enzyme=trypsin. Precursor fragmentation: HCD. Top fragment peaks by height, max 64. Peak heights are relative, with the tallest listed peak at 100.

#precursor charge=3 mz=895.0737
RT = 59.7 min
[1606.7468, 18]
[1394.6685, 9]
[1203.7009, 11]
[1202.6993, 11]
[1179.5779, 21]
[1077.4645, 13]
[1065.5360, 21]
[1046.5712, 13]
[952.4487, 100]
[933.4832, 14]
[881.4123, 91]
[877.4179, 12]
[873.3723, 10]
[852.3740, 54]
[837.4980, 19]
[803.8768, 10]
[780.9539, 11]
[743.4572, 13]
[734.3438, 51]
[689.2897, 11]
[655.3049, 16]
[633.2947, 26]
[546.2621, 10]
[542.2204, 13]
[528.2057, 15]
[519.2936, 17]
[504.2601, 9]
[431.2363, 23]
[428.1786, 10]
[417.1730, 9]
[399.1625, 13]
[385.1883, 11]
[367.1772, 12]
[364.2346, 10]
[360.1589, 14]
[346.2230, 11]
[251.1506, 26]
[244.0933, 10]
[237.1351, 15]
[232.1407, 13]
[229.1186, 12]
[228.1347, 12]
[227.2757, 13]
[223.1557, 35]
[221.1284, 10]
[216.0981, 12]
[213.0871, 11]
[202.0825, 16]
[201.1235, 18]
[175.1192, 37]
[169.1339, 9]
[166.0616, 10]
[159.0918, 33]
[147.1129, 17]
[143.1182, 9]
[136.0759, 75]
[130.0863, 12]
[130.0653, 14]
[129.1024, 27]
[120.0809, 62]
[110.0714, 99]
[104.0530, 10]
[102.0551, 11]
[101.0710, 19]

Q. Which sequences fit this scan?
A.
#1 SNNTEPTWFPDSQNLAFTSDQAGR - 99%

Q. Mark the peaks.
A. {"immonium Q": 101.0710, "immonium E": 102.0551, "immonium F": 120.0809, "immonium W": 159.0918, "y1": 175.1192, "b2": 202.0825, "PD internal": 213.0871, "NT internal": 216.0981, "NL internal": 228.1347, "y2": 232.1407, "DQ internal": 244.0933, "FPD internal": 360.1589, "PTW-H2O internal": 367.1772, "PTW internal": 385.1883, "b4-H2O": 399.1625, "b4": 417.1730, "PDSQ internal": 428.1786, "y4": 431.2363, "b5-H2O": 528.2057, "PDSQN internal": 542.2204, "y5": 546.2621, "y6": 633.2947, "PDSQNL internal": 655.3049, "y7": 734.3438, "y15²⁺": 803.8768, "y16²⁺": 877.4179, "y8": 881.4123, "y9": 952.4487, "y10": 1065.5360, "b9": 1077.4645, "y11": 1179.5779, "y13": 1394.6685, "y15": 1606.7468}

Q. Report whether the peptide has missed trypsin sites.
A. There are none.

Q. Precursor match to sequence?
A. That is an error of +1.7 ppm, since the calculated m/z is 895.0722.